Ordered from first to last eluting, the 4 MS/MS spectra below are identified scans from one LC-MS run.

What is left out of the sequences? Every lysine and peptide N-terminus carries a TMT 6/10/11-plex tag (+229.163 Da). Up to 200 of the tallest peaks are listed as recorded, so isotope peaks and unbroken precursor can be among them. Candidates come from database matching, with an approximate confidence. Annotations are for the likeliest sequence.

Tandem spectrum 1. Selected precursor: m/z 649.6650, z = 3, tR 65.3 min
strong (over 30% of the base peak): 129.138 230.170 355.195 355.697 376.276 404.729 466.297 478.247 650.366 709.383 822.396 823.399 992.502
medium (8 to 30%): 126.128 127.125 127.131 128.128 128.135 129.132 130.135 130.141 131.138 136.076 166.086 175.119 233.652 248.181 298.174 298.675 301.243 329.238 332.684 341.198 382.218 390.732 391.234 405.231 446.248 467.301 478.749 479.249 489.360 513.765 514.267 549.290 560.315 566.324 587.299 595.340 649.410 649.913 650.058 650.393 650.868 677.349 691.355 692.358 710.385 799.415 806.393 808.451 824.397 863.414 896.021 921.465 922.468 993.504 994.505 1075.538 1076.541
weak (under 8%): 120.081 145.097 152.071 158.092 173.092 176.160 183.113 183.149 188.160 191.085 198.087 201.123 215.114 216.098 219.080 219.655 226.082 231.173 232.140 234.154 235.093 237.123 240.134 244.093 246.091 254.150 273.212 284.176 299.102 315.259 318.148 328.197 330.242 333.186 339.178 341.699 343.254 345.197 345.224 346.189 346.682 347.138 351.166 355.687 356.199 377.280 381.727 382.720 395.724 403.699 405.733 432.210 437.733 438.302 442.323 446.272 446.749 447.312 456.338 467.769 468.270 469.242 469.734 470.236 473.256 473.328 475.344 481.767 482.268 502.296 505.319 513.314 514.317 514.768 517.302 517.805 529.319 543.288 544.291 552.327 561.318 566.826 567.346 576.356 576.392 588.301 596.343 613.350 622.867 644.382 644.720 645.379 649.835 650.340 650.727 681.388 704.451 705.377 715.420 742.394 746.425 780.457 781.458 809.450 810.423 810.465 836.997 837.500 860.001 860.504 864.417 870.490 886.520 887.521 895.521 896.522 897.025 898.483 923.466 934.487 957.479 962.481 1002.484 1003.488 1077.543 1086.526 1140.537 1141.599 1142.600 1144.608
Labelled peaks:
y1 175.119
y2 232.140
y3 345.224
y4 446.272
y5 560.315
y6 691.355
y7 822.396
y8 921.465
y9 992.502
b1 329.238
b2 466.297
b2^2 233.652
b3 595.340
b3^2 298.174
b4 709.383
b4^2 355.195
b5 808.451
b5^2 404.729
b6^2 478.247
b7^2 513.765
y1-17 158.092
y2-17 215.114
y3-17 328.197
y5-17 543.288
y10-64 1075.538
b4-18^2 346.189
b4-17^2 346.682
b5-18^2 395.724
b6-18^2 469.242
b6-17^2 469.734
a1 301.243
a2 438.302
a3 567.346
a4 681.388
a5 780.457
int. M[Oxidation]A-28 191.085
int. NT-18 198.087
int. NT 216.098
int. M[Oxidation]A 219.080
int. EN-18 226.082
int. EN 244.093
int. MN 246.091
int. VM[Oxidation]A 318.148
int. MNT 347.138
whole tag 230.170
tag reporter 126.128
tag reporter 127.125
tag reporter 127.131
tag reporter 128.128
tag reporter 128.135
tag reporter 129.132
tag reporter 129.138
tag reporter 130.135
tag reporter 130.141
tag reporter 131.138
whole tag 13C 231.173
b2^2 13C 234.154
b3^2 13C 298.675
b1 13C 330.242
b4^2 13C 355.697
b4^2 13C2 356.199
b5^2 13C 405.231
b5^2 13C2 405.733
b2 13C 467.301
b6^2 13C 478.749
b6^2 13C2 479.249
b7^2 13C 514.267
b7^2 13C2 514.768
y5-17 13C 544.291
y5 13C 561.318
b3 13C 596.343
y6 13C 692.358
b4 13C 710.385
a5 13C 781.458
b5 13C 809.450
y7 13C 823.399
y7 13C2 824.397
y8 13C 922.468
y8 13C2 923.466
y9 13C 993.504
y9 13C2 994.505
y10-64 13C 1076.541
y10-64 13C2 1077.543
Possible identities:
#1 VHENVM[Oxidation]AVMMNTLGR (99%)
Intensity explained: 62%; Neutral mass: 1945.973 Da

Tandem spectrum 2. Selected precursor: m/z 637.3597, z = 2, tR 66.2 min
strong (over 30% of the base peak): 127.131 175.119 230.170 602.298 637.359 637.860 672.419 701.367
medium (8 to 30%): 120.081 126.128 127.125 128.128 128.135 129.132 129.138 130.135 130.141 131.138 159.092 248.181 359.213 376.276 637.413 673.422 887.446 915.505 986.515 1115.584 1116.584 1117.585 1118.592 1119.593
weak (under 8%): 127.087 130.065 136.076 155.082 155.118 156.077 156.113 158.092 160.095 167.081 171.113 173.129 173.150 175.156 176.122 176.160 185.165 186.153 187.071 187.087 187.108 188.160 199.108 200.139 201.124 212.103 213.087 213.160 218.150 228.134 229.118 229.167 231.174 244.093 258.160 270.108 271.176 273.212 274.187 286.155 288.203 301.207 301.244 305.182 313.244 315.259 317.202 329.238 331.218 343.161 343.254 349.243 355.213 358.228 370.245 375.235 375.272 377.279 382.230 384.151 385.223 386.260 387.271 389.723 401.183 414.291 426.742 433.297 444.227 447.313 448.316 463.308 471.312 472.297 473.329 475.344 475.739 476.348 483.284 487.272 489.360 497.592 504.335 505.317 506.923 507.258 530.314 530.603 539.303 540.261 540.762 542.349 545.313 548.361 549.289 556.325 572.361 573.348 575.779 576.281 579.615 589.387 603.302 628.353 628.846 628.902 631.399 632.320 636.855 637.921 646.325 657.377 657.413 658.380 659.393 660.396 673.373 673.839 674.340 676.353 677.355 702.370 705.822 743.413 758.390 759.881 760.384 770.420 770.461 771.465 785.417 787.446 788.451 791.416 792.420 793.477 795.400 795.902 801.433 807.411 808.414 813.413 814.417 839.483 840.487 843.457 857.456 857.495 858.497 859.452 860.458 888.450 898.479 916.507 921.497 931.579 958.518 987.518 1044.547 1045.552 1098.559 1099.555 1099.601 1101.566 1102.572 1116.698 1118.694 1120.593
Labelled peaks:
y1 175.119
y2 288.203
y3 387.271
y4 573.348
y5 672.419
y6 787.446
y7 915.505
b1 359.213
b2 487.272
b3 602.298
b4 701.367
b5 887.446
b6 986.515
b7 1099.601
y1-17 158.092
y2-17 271.176
y3-17 370.245
y4-17 556.325
y6-17 770.420
y6-18^2 385.223
y7-17 898.479
a1 331.218
a4 673.373
a5 859.452
a6 958.518
parent-18^2 628.353
parent-17^2 628.846
parent^2 637.359
int. VL-28 185.165
int. VL 213.160
int. QD 244.093
int. VW-28 258.160
int. VW 286.155
int. QDV 343.161
int. DVW 401.183
imm W 159.092
whole tag 230.170
tag reporter 126.128
tag reporter 127.125
tag reporter 127.131
tag reporter 128.128
tag reporter 128.135
tag reporter 129.132
tag reporter 129.138
tag reporter 130.135
tag reporter 130.141
tag reporter 131.138
imm W 13C 160.095
y1 13C 176.122
whole tag 13C 231.174
b3 13C 603.302
parent^2 13C 637.860
y5 13C 673.422
b4 13C 702.370
y6 13C 788.451
a5 13C 860.458
b5 13C 888.450
y7 13C 916.507
b6 13C 987.518
Possible identities:
#1 EQDVWVLR (99%)
Intensity explained: 66%; Neutral mass: 1272.705 Da

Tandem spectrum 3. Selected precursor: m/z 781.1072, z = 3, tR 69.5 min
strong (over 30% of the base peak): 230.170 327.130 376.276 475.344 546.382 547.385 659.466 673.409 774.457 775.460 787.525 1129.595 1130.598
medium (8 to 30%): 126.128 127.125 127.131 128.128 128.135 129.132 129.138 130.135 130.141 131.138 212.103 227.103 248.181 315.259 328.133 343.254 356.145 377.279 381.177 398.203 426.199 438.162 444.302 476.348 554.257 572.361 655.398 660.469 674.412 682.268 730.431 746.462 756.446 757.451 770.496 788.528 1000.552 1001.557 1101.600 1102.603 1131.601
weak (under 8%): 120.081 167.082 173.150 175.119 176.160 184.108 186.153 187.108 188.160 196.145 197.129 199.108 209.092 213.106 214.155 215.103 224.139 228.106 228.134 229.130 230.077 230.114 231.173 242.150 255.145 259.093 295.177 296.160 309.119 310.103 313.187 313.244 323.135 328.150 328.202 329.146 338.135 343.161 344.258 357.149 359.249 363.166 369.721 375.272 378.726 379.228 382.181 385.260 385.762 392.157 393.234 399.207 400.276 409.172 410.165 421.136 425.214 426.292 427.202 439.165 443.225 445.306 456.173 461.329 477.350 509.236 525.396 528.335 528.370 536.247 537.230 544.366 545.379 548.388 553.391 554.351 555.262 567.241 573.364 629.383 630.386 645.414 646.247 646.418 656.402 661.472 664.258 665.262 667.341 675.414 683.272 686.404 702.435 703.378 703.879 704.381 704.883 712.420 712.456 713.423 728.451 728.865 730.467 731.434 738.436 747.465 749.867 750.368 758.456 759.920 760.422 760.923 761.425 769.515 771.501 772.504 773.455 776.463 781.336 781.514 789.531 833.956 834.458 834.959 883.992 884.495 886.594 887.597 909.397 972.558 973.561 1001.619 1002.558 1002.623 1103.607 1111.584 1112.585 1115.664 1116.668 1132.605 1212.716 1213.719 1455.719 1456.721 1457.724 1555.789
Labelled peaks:
y1 376.276
y2 475.344
y3 546.382
y4 659.466
y5 787.525
y6 886.594
y7 1001.619
y8 1115.664
y9 1212.716
b1 343.254
b2 444.302
b3 572.361
b4 673.409
b5 774.457
b7 1000.552
b8 1129.595
b11 1455.719
y1-17 359.249
y3-18 528.370
y5-17 770.496
b2-18 426.292
b3-18 554.351
b4-18 655.398
b5-18 756.446
b8-18 1111.584
a1 315.259
a3 544.366
a4 645.414
a5 746.462
a7 972.558
a8 1101.600
int. PN-28 184.108
int. DV-28 187.108
int. TP 199.108
int. PE-18 209.092
int. PN 212.103
int. QI-28 214.155
int. DV 215.103
int. PE 227.103
int. VQ 228.134
int. ND 230.077
int. TQ 230.114
int. QI 242.150
int. EE 259.093
int. QIA 313.187
int. PND 327.130
int. TPE 328.150
int. NDV 329.146
int. PEE-18 338.135
int. DVQ 343.161
int. PEE 356.145
int. PNDV 426.199
int. EPND 456.173
int. PNDVQ 554.257
int. PEEPN 567.241
int. PNDVQI 667.341
int. PEEPND 682.268
whole tag 230.170
tag reporter 126.128
tag reporter 127.125
tag reporter 127.131
tag reporter 128.128
tag reporter 128.135
tag reporter 129.132
tag reporter 129.138
tag reporter 130.135
tag reporter 130.141
tag reporter 131.138
int. PN 13C 213.106
int. PE 13C 228.106
whole tag 13C 231.173
int. PND 13C 328.133
b1 13C 344.258
int. PEE 13C 357.149
y1 13C 377.279
int. PNDV 13C 427.202
b2 13C 445.306
y2 13C 476.348
y2 13C2 477.350
y3 13C 547.385
y3 13C2 548.388
int. PNDVQ 13C 555.262
b3 13C 573.364
a4 13C 646.418
b4-18 13C 656.402
y4 13C 660.469
y4 13C2 661.472
b4 13C 674.412
b4 13C2 675.414
int. PEEPND 13C 683.272
a5 13C 747.465
b5-18 13C 757.451
b5-18 13C2 758.456
y5-17 13C 771.501
y5-17 13C2 772.504
b5 13C 775.460
b5 13C2 776.463
y5 13C 788.528
y5 13C2 789.531
y6 13C 887.597
a7 13C 973.561
b7 13C 1001.557
b7 13C2 1002.558
y7 13C 1002.623
a8 13C 1102.603
a8 13C2 1103.607
b8-18 13C 1112.585
y8 13C 1116.668
b8 13C 1130.598
b8 13C2 1131.601
b8 13C3 1132.605
y9 13C 1213.719
b11 13C 1456.721
b11 13C2 1457.724
Possible identities:
#1 ITQTTPEEPNDVQIAVK (99%)
Intensity explained: 85%; Neutral mass: 2340.300 Da

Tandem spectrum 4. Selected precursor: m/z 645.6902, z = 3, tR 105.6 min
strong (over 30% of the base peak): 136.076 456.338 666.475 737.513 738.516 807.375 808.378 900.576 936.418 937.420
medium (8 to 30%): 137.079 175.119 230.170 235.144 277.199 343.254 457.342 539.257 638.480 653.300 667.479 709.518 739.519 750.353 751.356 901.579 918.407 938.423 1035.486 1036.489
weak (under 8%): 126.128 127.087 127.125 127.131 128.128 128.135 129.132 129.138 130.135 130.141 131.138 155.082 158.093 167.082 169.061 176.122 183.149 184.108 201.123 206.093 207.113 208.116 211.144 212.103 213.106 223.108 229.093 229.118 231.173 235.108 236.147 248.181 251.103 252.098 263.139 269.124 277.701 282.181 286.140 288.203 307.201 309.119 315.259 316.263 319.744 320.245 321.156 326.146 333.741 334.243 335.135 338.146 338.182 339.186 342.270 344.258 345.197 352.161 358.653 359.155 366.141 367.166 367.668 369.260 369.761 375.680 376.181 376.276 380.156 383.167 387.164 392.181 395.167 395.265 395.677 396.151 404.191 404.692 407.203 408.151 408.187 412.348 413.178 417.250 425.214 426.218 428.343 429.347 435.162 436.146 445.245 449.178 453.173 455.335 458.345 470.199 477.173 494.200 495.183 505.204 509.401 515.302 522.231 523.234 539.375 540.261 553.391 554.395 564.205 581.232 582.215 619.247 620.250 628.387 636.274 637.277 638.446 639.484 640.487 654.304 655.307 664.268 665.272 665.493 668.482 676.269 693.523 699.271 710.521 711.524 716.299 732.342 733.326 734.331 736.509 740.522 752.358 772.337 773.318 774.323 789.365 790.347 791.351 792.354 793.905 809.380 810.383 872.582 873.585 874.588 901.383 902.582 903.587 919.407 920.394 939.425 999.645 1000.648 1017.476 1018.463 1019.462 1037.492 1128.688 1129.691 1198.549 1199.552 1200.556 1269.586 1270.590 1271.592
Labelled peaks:
y1 175.119
y2 338.182
y3 425.214
y4 539.257
y5 653.300
y6 750.353
y6^2 375.680
y7 807.375
y7^2 404.191
y8 936.418
y9 1035.486
y10 1198.549
y11 1269.586
b1 343.254
b2 456.338
b3 553.391
b4 666.475
b5 737.513
b6 900.576
b7 999.645
b8 1128.688
y1-17 158.093
y2-17 321.156
y3-18 407.203
y3-17 408.187
y4-17 522.231
y5-17 636.274
y6-18 732.342
y6-17 733.326
y6-17^2 367.166
y7-18 789.365
y7-17 790.347
y7-17^2 395.677
y8-18 918.407
y9-18 1017.476
y9-17 1018.463
a1 315.259
a2 428.343
a4 638.480
a5 709.518
a6 872.582
int. GP-28 127.087
int. GP 155.082
int. LP-28 183.149
int. PN-28 184.108
int. VE-28 201.123
int. AY-28 207.113
int. LP 211.144
int. PN 212.103
int. SY-28 223.108
int. NN 229.093
int. VE 229.118
int. AY 235.108
int. YV-28 235.144
int. SY 251.103
int. YV 263.139
int. GPN 269.124
int. PIA 282.181
int. VEG 286.140
int. PNN 326.146
int. GPNN 383.167
int. YVE 392.181
int. LPIA 395.265
int. PNNS 413.178
int. PIAY 445.245
imm Y 136.076
whole tag 230.170
tag reporter 126.128
tag reporter 127.125
tag reporter 127.131
tag reporter 128.128
tag reporter 128.135
tag reporter 129.132
tag reporter 129.138
tag reporter 130.135
tag reporter 130.141
tag reporter 131.138
imm Y 13C 137.079
y1 13C 176.122
int. AY-28 13C 208.116
int. PN 13C 213.106
whole tag 13C 231.173
int. YV-28 13C 236.147
a1 13C 316.263
y2 13C 339.186
b1 13C 344.258
y6-17^2 13C 367.668
y6^2 13C 376.181
y7^2 13C 404.692
y3 13C 426.218
a2 13C 429.347
b2 13C 457.342
b2 13C2 458.345
y4-17 13C 523.234
y4 13C 540.261
b3 13C 554.395
y5-17 13C 637.277
a4 13C 639.484
a4 13C2 640.487
y5 13C 654.304
y5 13C2 655.307
b4 13C 667.479
b4 13C2 668.482
a5 13C 710.521
a5 13C2 711.524
y6-17 13C 734.331
b5 13C 738.516
b5 13C2 739.519
b5 13C3 740.522
y6 13C 751.356
y6 13C2 752.358
y7-17 13C 791.351
y7-17 13C2 792.354
y7 13C 808.378
y7 13C2 809.380
y7 13C3 810.383
a6 13C 873.585
a6 13C2 874.588
b6 13C 901.579
b6 13C2 902.582
b6 13C3 903.587
y8-18 13C 919.407
y8 13C 937.420
y8 13C2 938.423
y8 13C3 939.425
b7 13C 1000.648
y9-17 13C 1019.462
y9 13C 1036.489
y9 13C2 1037.492
b8 13C 1129.691
y10 13C 1199.552
y10 13C2 1200.556
Possible identities:
#1 LLPIAYVEGPNNSYR (99%)
Intensity explained: 92%; Neutral mass: 1934.049 Da

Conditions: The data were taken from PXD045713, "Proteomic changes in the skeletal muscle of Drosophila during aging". This one is from Drosophila melanogaster. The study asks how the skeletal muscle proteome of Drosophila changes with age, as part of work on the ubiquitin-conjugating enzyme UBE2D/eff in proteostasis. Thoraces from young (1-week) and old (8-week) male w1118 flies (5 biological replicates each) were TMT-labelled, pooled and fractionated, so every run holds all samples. Recorded for this sample: run type: fraction series; strain: w1118; material: thorax (skeletal muscle), male; mixed conditions: age 1 week and 8 weeks; fraction: 13. Enzyme: trypsin. The measurements used Orbitrap Fusion as the mass spectrometer and HCD for fragmentation.